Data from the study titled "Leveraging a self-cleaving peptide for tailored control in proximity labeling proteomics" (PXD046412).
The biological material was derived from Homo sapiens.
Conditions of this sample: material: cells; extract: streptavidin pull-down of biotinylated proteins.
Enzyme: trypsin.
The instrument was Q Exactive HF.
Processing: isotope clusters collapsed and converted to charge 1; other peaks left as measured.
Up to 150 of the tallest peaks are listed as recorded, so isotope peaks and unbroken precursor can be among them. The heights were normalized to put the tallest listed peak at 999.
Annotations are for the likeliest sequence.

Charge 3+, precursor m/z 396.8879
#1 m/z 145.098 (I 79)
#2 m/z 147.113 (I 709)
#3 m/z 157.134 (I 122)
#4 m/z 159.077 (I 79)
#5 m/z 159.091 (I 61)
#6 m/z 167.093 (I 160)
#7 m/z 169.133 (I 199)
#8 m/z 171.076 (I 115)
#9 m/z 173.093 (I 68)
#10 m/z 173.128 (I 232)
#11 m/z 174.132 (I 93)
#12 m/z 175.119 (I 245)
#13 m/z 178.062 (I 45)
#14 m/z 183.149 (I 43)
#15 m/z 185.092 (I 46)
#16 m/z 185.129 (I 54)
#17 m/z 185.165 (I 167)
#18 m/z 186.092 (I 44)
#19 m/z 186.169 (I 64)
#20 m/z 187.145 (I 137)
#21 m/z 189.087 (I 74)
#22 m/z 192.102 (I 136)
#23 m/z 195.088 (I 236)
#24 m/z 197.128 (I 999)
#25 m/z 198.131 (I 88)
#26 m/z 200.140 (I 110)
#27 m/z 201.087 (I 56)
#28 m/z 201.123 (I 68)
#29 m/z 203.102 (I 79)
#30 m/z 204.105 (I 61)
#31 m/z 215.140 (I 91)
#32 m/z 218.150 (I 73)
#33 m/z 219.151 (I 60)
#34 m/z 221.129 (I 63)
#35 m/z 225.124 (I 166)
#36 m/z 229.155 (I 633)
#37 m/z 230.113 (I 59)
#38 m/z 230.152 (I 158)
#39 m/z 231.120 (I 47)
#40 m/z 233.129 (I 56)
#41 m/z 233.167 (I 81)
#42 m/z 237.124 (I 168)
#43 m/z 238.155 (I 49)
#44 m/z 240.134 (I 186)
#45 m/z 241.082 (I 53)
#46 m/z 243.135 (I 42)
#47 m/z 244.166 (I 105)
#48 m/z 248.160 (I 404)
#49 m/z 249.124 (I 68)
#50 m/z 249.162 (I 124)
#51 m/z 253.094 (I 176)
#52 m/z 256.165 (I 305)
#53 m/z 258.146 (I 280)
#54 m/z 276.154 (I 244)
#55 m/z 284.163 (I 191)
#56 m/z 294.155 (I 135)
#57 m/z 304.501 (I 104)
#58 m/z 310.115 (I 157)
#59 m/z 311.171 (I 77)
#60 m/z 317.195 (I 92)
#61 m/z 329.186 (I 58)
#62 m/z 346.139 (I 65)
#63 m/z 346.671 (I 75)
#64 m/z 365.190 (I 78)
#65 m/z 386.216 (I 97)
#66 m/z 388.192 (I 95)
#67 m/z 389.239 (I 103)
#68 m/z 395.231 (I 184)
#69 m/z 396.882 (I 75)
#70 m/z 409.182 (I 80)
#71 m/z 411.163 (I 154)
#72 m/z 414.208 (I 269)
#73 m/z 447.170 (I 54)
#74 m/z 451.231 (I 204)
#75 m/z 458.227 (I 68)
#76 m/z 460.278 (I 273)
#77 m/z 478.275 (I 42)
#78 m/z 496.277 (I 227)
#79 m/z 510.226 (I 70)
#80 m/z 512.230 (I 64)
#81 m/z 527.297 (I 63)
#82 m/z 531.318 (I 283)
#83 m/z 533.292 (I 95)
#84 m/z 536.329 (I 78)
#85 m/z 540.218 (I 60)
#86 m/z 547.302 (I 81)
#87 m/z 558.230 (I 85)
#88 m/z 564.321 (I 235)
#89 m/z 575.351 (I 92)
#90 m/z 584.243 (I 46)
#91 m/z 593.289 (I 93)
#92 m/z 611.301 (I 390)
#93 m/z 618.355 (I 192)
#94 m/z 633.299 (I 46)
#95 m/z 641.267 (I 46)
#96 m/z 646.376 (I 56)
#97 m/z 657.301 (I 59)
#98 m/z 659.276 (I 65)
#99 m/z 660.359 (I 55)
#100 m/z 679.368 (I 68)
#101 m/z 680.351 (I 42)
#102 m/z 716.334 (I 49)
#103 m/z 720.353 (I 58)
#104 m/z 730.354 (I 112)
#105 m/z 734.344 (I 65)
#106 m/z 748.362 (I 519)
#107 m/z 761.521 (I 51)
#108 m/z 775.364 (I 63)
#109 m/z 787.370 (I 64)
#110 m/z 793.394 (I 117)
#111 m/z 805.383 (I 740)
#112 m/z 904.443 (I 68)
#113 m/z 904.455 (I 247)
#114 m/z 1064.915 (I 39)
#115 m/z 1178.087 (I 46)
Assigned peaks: 147.113 [y1]; 200.140 [b2]; 258.146 [y2-H2O]; 276.154 [y2]; 311.171 [b3-H2O]; 329.186 [b3]; 365.190 [b7^2]; 389.239 [y3]; 458.227 [b4]; 460.278 [y4]; 531.318 [y5]; 618.355 [y6]
Leading candidate: AKEELSAALEK, probability 0.99
PTMs: none
Elemental formula: C51H89N13O19
Theoretical neutral mass: 1187.6398 Da
Share of listed intensity explained: 16%
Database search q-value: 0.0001
From protein: TATA element modulatory factor (TMF1, P82094)
Residues: 692-702
Precursor neutral mass: 1187.642 Da
Residues the ladder does not order: A1-K2